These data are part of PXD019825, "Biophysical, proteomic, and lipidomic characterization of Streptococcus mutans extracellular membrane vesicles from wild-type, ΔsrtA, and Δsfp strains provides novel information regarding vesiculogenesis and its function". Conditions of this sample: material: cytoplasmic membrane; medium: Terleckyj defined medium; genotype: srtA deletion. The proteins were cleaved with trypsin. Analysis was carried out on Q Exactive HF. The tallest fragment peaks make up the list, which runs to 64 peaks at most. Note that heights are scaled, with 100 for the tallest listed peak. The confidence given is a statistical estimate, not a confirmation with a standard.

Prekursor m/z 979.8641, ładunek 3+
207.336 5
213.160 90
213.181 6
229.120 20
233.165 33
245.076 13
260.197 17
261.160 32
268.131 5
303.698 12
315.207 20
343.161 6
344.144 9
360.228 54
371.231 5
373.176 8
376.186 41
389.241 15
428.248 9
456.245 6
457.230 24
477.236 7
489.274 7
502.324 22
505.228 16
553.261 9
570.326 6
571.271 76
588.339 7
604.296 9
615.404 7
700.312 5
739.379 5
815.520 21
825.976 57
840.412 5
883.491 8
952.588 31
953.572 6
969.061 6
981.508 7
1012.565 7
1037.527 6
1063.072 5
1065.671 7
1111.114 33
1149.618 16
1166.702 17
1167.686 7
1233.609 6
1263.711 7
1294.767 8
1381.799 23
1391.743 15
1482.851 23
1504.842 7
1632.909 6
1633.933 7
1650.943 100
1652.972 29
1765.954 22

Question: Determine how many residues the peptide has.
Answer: 27 residues in total.

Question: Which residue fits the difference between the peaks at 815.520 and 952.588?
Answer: A gap of 137.068 fits histidine (H), residue mass 137.059.

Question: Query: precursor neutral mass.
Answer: Computed: 2936.570 Da. Method: (m/z − 1.00728) × 3.

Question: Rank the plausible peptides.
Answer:
1) VLFLDEPTSGLDPATSQTIHSLILELK (confidence 0.99)

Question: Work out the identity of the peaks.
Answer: b2 213.160 | internal-LD 229.120 | internal-LF-28 233.165 | internal-DE 245.076 | y2 260.197 | internal-LF 261.160 | internal-PTSG 343.161 | b3 360.228 | y3-18 371.231 | internal-FLD 376.186 | y3 389.241 | internal-PTSGL 456.245 | internal-LFLD 489.274 | y4 502.324 | internal-FLDE 505.228 | b5-18 570.326 | internal-PTSGLD 571.271 | b5 588.339 | y5 615.404 | y7 815.520 | y15^2 825.976 | y16^2 883.491 | y8 952.588 | y9 1065.671 | y21^2 1111.114 | y10 1166.702 | y11 1294.767 | y12 1381.799 | y13 1482.851 | y15-18 1632.909 | y15-17 1633.933 | y15 1650.943 | y16 1765.954